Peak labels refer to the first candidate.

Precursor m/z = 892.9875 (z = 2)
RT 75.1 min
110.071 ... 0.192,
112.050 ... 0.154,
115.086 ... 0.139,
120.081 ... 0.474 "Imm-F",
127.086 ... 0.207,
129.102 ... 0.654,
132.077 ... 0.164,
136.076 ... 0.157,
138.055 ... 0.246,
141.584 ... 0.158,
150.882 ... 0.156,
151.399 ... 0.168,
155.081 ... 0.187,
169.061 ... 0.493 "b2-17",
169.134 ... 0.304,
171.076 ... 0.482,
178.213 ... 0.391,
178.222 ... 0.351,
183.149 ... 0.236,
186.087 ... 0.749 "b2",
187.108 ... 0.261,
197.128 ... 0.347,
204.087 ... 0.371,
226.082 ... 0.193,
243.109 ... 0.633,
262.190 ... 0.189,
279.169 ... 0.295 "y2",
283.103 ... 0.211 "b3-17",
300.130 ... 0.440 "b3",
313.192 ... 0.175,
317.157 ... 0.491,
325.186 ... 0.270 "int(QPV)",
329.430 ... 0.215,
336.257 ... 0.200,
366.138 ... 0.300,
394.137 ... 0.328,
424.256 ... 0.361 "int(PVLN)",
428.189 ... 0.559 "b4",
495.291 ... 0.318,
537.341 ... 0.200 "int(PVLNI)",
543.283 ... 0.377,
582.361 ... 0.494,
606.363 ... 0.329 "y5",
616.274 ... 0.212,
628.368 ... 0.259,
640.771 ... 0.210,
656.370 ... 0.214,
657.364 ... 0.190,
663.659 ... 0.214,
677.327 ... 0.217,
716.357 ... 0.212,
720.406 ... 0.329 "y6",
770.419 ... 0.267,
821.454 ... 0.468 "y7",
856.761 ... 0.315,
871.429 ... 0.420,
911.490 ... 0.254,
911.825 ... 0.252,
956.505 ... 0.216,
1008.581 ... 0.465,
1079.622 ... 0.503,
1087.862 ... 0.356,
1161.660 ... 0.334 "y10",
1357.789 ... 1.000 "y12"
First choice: GQNQPVLNITNKQAFI
Confidence in the match: almost certain
Elemental formula: C79H129N23O24
Calculated mass: 1783.9581 Da
Bond coverage: 8 of 15
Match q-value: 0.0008
Protein match: Carbamoyl-phosphate synthase [ammonia], mitochondrial (CPS1, P31327)
Species: Homo sapiens
Neutral mass: 1783.960 Da
Residues whose order the peaks leave open: G1-Q2, P5-V6, L7-I9, K12-A14, F15-I16

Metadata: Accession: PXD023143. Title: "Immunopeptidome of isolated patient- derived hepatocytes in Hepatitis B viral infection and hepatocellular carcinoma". Species sampled: Homo sapiens. Sample conditions: extract: HLA-I bound peptides (immunoprecipitation). The peptides under study were measured in the absence of a protease digestion step. Instrument: Orbitrap Fusion Lumos (fragmentation by HCD).